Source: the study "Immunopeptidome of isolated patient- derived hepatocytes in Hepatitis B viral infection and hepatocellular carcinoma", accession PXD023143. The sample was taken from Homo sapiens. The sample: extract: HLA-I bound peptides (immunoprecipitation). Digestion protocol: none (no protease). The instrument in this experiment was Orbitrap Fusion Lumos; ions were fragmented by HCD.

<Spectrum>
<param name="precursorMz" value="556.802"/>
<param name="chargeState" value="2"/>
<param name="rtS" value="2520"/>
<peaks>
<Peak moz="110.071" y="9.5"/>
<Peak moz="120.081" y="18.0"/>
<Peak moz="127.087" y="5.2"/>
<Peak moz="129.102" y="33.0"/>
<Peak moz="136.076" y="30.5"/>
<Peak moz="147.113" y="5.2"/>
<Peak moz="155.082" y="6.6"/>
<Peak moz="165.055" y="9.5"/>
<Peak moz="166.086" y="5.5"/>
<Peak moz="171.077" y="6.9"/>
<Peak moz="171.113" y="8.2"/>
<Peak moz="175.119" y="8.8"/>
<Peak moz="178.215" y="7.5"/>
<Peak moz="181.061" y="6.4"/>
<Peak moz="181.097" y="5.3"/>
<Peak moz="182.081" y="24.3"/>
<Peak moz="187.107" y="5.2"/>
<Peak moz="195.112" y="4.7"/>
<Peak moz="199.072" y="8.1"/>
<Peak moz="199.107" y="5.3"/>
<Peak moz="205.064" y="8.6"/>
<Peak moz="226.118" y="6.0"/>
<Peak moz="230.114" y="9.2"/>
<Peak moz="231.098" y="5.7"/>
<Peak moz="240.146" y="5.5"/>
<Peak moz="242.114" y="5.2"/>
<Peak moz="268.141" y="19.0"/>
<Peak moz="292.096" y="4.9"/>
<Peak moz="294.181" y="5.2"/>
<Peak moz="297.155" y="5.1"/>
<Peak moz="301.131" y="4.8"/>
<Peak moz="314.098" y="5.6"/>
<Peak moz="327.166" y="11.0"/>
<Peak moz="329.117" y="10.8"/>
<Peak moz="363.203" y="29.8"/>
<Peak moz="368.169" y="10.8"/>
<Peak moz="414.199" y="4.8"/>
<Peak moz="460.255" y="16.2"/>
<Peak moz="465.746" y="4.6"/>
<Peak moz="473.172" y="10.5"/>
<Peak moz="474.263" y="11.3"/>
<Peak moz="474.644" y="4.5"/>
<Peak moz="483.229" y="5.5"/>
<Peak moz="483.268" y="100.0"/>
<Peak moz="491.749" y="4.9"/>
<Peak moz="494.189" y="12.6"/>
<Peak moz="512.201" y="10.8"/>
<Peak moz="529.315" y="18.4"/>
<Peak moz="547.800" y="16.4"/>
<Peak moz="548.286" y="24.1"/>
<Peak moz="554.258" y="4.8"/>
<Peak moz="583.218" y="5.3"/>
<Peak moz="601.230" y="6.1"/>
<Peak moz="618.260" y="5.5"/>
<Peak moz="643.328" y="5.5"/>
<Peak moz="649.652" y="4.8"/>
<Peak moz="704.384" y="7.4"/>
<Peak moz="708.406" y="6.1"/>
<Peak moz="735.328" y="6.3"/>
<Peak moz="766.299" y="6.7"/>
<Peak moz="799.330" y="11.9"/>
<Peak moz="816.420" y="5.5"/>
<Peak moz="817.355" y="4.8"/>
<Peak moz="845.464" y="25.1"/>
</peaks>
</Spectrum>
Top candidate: (pyro)-QRHSIVSRF - near certain
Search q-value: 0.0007
Organism: Homo sapiens
Precursor neutral mass: 1111.589 Da
Peak annotations:
110.07  imm. H
120.08  imm. F
166.09  y_1
240.15  a_2
268.14  b_2
465.75  b_8-NH3^2
474.26  b_8^2
547.80  p-H2O^2
548.29  p-NH3^2
704.38  b_6
708.41  y_6
845.46  y_7